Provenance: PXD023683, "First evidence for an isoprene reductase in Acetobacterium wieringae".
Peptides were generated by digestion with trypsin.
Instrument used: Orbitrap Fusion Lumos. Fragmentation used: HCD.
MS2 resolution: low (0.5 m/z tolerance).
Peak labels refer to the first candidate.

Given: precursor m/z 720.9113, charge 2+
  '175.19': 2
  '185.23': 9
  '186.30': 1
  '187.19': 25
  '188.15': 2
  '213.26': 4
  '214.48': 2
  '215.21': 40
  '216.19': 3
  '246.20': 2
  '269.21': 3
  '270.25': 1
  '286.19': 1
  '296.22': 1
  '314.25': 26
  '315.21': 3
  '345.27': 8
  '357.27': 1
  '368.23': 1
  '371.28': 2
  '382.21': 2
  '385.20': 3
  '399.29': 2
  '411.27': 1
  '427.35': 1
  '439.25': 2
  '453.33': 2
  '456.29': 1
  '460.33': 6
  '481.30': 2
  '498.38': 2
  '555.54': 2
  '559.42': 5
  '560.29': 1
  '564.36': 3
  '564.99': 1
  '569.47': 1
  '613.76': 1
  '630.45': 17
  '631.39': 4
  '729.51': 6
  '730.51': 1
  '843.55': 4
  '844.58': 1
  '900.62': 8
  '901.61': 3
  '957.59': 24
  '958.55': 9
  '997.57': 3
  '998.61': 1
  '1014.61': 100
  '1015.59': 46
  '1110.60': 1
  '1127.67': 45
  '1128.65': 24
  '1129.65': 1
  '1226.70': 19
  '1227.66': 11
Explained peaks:
- y(11)+, 1014.61
- y(11)+ isotope, 1015.59
- y(12)+, 1127.67
- b(2)+, 215.21
- b(3)+, 314.25
- a(2)+, 187.19
- y(10)+, 957.59
- y(12)+ isotope, 1128.65
- y(13)+, 1226.70
- y(6)+, 630.45
- y(13)+ isotope, 1227.66
- y(10)+ isotope, 958.55
- y(9)+, 900.62
- y(3)+, 345.27
- y(7)+, 729.51
- y(4)+, 460.33
- y(5)+, 559.42
- y(8)+, 843.55
- y(6)+ isotope, 631.39
- y(9)+ isotope, 901.61
- y(11)-NH3+, 997.57
- y(12)++, 564.36
- y(1)+, 175.19
- y(2)+, 246.20
- y(7)+ isotope, 730.51
- y(8)+ isotope, 844.58
- y(11)-NH3+ isotope, 998.61
- y(5)+ isotope, 560.29
Sequences that fit: {"TIVIGGGNVAVDVAR": "99%"}
Modifications: none | Chemical formula: C62H109N19O20 | Calculated mass: 1439.8096 Da | Residues whose order the peaks leave open: T1-I2